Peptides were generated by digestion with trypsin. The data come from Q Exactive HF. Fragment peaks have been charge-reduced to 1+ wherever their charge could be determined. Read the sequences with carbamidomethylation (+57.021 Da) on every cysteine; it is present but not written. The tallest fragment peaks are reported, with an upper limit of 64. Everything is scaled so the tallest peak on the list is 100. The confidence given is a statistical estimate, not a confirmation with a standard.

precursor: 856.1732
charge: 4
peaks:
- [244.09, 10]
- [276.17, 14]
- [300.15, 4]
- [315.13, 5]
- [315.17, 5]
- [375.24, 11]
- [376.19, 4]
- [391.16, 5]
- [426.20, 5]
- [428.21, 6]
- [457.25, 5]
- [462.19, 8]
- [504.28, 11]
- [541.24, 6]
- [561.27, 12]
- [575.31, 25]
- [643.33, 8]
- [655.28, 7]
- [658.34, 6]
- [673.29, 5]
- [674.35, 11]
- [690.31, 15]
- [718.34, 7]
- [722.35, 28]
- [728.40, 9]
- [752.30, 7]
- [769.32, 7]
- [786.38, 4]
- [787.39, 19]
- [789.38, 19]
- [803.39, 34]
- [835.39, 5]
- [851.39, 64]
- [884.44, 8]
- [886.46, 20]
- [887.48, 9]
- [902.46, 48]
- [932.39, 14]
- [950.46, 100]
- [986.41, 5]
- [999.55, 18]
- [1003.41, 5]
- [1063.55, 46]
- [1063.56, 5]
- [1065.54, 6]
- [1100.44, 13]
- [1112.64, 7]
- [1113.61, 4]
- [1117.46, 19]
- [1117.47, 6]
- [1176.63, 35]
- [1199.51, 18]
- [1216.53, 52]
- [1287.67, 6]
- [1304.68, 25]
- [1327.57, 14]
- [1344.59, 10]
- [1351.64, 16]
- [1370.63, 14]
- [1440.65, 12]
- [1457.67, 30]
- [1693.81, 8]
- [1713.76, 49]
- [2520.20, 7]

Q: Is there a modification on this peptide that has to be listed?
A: Yes, it carries oxidation on M26.

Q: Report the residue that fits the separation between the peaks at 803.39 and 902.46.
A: The match is valine (V): gap 99.07, residue mass 99.07.

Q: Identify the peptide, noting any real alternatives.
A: IADQFVEVPGGTNNNNYANVQLIVEM[+15.9949]AEVTR, probability 99%

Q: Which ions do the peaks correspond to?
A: 244.09 (int(DQ)) | 276.17 (y2) | 300.15 (b3) | 315.13 (int(ADQ)) | 375.24 (y3) | 376.19 (int(FVE)) | 391.16 (int(DQF)) | 426.20 (y7++) | 428.21 (b4) | 462.19 (int(ADQF)) | 504.28 (y4) | 541.24 (int(PGGTNN)) | 575.31 (y5) | 674.35 (b6) | 722.35 (y6) | 787.39 (y7-CH4SO) | 803.39 (b7) | 851.39 (y7) | 884.44 (b8-H2O) | 886.46 (y8-CH4SO) | 902.46 (b8) | 950.46 (y8) | 999.55 (y9-CH4SO) | 1063.55 (y9) | 1176.63 (y10) | 1287.67 (y11-NH3) | 1304.68 (y11) | 2520.20 (y23)

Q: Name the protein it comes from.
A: Acetyl-CoA carboxylase 1 (ACC1, Q38970), residues 90 to 120 (not unique: other genes encoding it, 8).

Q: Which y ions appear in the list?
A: y2, y3, y4, y5, y6, y7, y8, y9, y10, y11 and y23.

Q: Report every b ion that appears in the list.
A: b3, b4, b6, b7 and b8.

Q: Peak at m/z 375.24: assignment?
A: Identity of m/z 375.24: y3 - the last 3 residues (VTR), charge 1+.